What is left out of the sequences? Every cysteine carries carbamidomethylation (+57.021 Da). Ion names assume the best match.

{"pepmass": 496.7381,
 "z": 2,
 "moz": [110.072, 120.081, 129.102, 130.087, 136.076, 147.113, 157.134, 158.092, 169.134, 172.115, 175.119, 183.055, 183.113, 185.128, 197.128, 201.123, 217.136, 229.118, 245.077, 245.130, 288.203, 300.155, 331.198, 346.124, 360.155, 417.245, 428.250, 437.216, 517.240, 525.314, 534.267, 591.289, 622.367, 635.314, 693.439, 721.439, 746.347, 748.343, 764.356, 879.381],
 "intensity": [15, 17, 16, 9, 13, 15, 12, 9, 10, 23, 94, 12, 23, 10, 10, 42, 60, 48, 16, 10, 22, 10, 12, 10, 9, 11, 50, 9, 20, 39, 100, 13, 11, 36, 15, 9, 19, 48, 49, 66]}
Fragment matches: [(534.267, "y4"), (175.119, "y1"), (879.381, "y7"), (764.356, "y6"), (229.118, "b2"), (201.123, "a2"), (635.314, "y5"), (517.240, "y4-NH3"), (746.347, "y6-H2O"), (120.081, "F immonium"), (245.077, "int DE"), (346.124, "int DET"), (245.130, "int PF"), (360.155, "int PFD"), (158.092, "y1-NH3"), (437.216, "y3")]
Candidates, best first:
#1 IDETPFDR, probability 99%
Modifications: none; Elemental formula: C43H65N11O16; Calculated monoisotopic mass: 991.4611 Da; Precursor error: +0.6 ppm; Cleavages seen: 6 of 7; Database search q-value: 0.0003; Precursor neutral mass: 991.462 Da; Residues the ladder does not order: F6-D7

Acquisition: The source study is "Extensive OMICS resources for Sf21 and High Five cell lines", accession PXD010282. Species in the dataset: Spodoptera frugiperda and Trichoplusia ni. Recorded for this sample: strain: Sf21; material: cells; extract: tryptic peptides, high pH reversed-phase prefractionated; method: MaxQuant Andromeda peak list, HCD FTMS. Proteins were cut into peptides with trypsin. Fragment peaks have been charge-reduced to 1+ wherever their charge could be determined.